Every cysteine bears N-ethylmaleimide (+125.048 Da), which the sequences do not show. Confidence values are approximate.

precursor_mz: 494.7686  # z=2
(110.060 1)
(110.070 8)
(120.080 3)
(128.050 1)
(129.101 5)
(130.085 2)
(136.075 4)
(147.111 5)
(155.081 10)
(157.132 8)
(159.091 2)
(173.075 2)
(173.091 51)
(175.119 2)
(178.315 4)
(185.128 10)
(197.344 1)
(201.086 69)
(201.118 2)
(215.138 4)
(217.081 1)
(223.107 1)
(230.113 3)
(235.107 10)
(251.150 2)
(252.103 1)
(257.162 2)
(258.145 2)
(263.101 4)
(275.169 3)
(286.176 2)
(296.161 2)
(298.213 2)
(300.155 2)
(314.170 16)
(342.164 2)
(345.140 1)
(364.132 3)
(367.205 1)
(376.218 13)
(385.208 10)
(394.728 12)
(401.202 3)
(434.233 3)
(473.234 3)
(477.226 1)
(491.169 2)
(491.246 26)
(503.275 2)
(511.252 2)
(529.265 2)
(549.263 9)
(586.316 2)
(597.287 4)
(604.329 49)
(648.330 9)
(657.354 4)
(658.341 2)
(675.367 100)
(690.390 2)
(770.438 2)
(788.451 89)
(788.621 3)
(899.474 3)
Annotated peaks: 147.111 = y1, 275.169 = y2, 376.218 = y3, 491.246 = y4, 604.329 = y5, 675.367 = y6, 788.451 = y7, 394.728 = y7++, 201.086 = b2, 314.170 = b3, 385.208 = b4, 129.101 = y1-H2O, 130.085 = y1-NH3, 257.162 = y2-H2O, 258.145 = y2-NH3, 473.234 = y4-H2O, 586.316 = y5-H2O, 657.354 = y6-H2O, 658.341 = y6-NH3, 770.438 = y7-H2O, 899.474 = y8-H2O, 296.161 = b3-H2O, 173.091 = a2, 286.176 = a3, 157.132 = int. IA-CO, 185.128 = int. IA, 217.081 = int. DT, 230.113 = int. TQ, 298.213 = int. IAI, 300.155 = int. AID, 345.140 = int. DTQ, 401.202 = int. AIDT
Assignment: AEIAIDTQK
Confidence: very strong, 99%
Calculated mass: 987.5237 Da
Error: -1.0 ppm
Matched intensity: 83%
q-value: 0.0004
Residues the ladder does not order: A1-E2

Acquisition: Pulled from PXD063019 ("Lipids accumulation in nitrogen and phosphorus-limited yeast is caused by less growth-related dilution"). Organisms in this study: Yarrowia lipolytica and Rhodotorula toruloides. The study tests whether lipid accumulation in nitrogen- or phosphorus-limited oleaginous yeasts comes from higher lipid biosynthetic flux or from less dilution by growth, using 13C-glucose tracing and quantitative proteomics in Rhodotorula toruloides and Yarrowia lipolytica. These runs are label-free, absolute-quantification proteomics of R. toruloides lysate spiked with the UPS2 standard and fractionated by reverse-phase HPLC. Cryomilled cells lysed in SDS, reduced, NEM-alkylated, methanol-chloroform precipitated, UPS2 spiked, LysC/trypsin digested, medium-pH reverse-phase fractionated into 24 fractions; label-free DDA on nLC-1200 with Orbitrap Fusion Lumos, 90-min gradient. Sample details: strain: IFO0880; material: cells; method: label-free data-dependent acquisition, Orbitrap Fusion Lumos. Proteolytic enzyme: trypsin. The data were collected using HCD fragmentation.